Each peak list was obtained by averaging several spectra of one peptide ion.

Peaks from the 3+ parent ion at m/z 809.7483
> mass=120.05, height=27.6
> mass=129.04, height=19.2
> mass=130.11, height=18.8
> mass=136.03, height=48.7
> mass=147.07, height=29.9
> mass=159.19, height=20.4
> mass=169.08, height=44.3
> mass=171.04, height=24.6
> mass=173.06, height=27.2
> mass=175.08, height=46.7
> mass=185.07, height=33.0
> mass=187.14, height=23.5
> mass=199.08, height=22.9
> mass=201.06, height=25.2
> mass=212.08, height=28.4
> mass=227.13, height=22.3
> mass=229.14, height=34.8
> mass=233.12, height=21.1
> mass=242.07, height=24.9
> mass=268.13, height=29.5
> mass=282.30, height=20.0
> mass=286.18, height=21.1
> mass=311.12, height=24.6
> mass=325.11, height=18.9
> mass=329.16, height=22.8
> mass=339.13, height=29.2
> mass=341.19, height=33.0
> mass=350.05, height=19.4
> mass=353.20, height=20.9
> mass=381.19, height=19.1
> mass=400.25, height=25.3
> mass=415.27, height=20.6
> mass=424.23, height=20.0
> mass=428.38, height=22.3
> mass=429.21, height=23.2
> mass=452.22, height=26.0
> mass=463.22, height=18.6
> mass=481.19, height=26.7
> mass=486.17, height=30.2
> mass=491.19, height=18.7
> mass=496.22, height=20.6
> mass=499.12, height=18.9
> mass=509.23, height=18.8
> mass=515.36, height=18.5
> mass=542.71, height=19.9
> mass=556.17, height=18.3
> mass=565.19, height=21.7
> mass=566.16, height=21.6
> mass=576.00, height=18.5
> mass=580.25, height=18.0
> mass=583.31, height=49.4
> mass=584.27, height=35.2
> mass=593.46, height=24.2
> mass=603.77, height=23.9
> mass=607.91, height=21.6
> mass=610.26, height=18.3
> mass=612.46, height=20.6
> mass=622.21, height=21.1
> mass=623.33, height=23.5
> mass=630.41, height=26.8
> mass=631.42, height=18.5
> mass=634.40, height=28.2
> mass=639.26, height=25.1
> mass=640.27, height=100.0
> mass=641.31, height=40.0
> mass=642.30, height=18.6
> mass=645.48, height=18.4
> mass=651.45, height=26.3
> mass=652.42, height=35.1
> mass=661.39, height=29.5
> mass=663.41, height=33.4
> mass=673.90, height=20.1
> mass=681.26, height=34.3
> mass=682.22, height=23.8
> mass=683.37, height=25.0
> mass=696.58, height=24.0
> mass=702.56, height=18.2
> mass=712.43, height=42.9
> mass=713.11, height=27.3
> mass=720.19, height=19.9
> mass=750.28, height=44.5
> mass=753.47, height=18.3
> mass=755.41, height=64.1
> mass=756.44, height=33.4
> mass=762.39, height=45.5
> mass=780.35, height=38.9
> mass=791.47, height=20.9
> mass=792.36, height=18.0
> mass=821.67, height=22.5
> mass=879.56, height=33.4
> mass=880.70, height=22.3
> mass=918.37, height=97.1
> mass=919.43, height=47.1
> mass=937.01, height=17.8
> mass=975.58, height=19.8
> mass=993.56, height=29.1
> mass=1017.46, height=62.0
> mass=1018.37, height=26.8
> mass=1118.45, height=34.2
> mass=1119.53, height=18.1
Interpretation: APIGIGATVVNNW(+15.99)TVYDGPGPNAK (confidence 0.99)
Modifications: oxidation on W13
Chemical formula: C109H167N29O34
Monoisotopic mass: 2426.2230 Da
Residues the ladder does not order: A1-P2, I3-G4, N12-W13, Y16-D17, P21-A23
What each peak is: y1-H2O at 129.04; imm(Y) at 136.03; y1 at 147.07; b2 at 169.08; y2-NH3 at 201.06; a4 at 311.12; b4 at 339.13; a5 at 424.23; y4 at 429.21; b5 at 452.22; y5 at 486.17; b6 at 509.23; b7 at 580.25; y6 at 583.31; y7 at 640.27; y7 iso1 at 641.31; b8 at 681.26; y8 or b15++ at 755.41; b9-H2O at 762.39; b9 at 780.35; b10 at 879.56; b10 iso1 at 880.70; y9 at 918.37; y9 iso1 at 919.43; b11 at 993.56; y10 at 1017.46; y10 iso1 at 1018.37; y11 at 1118.45; y11 iso1 at 1119.53

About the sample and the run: The biological material was derived from Zea mays. Peptide fragmentation: HCD. Fragments were measured at unit resolution, so match them within 0.5 m/z.